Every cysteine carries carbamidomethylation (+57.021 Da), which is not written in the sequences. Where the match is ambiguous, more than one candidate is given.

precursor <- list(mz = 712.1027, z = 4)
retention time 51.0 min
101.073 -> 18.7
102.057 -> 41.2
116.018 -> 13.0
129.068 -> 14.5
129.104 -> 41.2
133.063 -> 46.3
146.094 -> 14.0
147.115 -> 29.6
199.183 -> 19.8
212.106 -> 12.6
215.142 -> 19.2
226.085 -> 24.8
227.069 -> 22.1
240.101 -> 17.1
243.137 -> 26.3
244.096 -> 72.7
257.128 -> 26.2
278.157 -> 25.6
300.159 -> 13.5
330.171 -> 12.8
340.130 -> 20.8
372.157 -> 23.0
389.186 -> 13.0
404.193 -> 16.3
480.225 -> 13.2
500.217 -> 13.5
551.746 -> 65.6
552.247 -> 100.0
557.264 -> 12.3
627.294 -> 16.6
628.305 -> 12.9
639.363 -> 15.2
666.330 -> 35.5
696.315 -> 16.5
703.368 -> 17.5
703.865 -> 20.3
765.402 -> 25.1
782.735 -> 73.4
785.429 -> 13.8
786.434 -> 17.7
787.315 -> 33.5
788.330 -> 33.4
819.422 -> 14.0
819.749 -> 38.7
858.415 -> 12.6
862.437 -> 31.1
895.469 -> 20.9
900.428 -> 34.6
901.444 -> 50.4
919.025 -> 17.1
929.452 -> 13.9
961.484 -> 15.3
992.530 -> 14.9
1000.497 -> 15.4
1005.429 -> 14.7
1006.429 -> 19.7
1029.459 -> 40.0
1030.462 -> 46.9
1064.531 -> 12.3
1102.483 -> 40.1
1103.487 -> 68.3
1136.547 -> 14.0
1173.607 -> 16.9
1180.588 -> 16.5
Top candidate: DQQQPESDKPVVTEKDMEQIIEMK (90%)
Mods: none
Elemental formula: C119H197N31O45S2
Monoisotopic mass: 2844.3521 Da
Order taken from the database: D1-Q2, P5-K9, P10-K15, D16-E22
Peak annotations:
101.073 -> 18.7 immonium Q
102.057 -> 41.2 immonium E
116.018 -> 13.0 ?
129.068 -> 14.5 ?
129.104 -> 41.2 y1-H2O
133.063 -> 46.3 ?
146.094 -> 14.0 ?
147.115 -> 29.6 y1
199.183 -> 19.8 ?
212.106 -> 12.6 ?
215.142 -> 19.2 ?
226.085 -> 24.8 b2-H2O
227.069 -> 22.1 b2-NH3
240.101 -> 17.1 ?
243.137 -> 26.3 ?
244.096 -> 72.7 b2
257.128 -> 26.2 ?
278.157 -> 25.6 y2
300.159 -> 13.5 ?
330.171 -> 12.8 int(VTE)
340.130 -> 20.8 ?
372.157 -> 23.0 b3
389.186 -> 13.0 y3-H2O
404.193 -> 16.3 ?
480.225 -> 13.2 ?
500.217 -> 13.5 b4
551.746 -> 65.6 ?
552.247 -> 100.0 ?
557.264 -> 12.3 int(PESDK)
627.294 -> 16.6 ?
628.305 -> 12.9 ?
639.363 -> 15.2 ?
666.330 -> 35.5 ?
696.315 -> 16.5 ?
703.368 -> 17.5 ?
703.865 -> 20.3 ?
765.402 -> 25.1 ?
782.735 -> 73.4 y20^3+
785.429 -> 13.8 ?
786.434 -> 17.7 ?
787.315 -> 33.5 ?
788.330 -> 33.4 ?
819.422 -> 14.0 ?
819.749 -> 38.7 ?
858.415 -> 12.6 ?
862.437 -> 31.1 ?
895.469 -> 20.9 y15^2+
900.428 -> 34.6 b23^3+
901.444 -> 50.4 ?
919.025 -> 17.1 ?
929.452 -> 13.9 ?
961.484 -> 15.3 ?
992.530 -> 14.9 ?
1000.497 -> 15.4 ?
1005.429 -> 14.7 ?
1006.429 -> 19.7 ?
1029.459 -> 40.0 ?
1030.462 -> 46.9 ?
1064.531 -> 12.3 ?
1102.483 -> 40.1 ?
1103.487 -> 68.3 ?
1136.547 -> 14.0 y9
1173.607 -> 16.9 y20^2+
1180.588 -> 16.5 ?

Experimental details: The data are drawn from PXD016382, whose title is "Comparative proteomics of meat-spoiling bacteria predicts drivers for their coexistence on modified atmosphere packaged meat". Sample details: material: bacterial cells; medium: meat simulation medium; time: exponential growth phase. The digest was prepared with trypsin. Acquisition details: instrument Q Exactive HF-X, fragmentation HCD.